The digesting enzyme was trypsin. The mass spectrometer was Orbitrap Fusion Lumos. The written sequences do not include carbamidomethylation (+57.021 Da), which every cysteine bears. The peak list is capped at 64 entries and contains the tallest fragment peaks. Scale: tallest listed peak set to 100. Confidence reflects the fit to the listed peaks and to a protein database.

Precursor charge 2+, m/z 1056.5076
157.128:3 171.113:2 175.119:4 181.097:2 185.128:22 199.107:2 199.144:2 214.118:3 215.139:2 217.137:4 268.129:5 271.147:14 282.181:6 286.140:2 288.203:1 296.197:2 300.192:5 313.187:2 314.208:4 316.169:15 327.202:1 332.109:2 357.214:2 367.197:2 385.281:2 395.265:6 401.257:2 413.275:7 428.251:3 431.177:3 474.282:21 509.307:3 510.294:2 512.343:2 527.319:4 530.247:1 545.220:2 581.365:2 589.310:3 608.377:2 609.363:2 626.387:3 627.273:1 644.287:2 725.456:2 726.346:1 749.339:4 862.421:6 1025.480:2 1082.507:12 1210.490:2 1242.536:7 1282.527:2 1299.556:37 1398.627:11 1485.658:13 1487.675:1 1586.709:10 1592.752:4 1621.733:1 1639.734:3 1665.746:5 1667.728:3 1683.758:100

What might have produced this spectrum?
VAMIPTSIGCGYLCDWIR - high, 99%

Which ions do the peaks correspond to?
1299.56 y10 | 474.28 y3 | 316.17 internal-AMI | 1082.51 y8 | 1242.54 y9 | 862.42 y6 | 268.13 internal-PTS-H2O | 749.34 y5 | 175.12 y1 | 589.31 y4 | 286.14 internal-PTS | 1025.48 y7 | 1282.53 y10-NH3 | 171.11 b2 | 288.20 y2

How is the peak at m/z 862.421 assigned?
That peak, m/z 862.421, is y6: the last 6 residues (LCDWIR), charge 1+.

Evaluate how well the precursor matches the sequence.
Compared with the calculated m/z (1056.5074), the error amounts to +0.2 ppm.

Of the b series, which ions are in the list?
b2.

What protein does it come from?
Major facilitator superfamily (MFS) profile domain-containing protein (g.13609, A0A1B6ETL8, Cuerna arida), residues 338 to 355.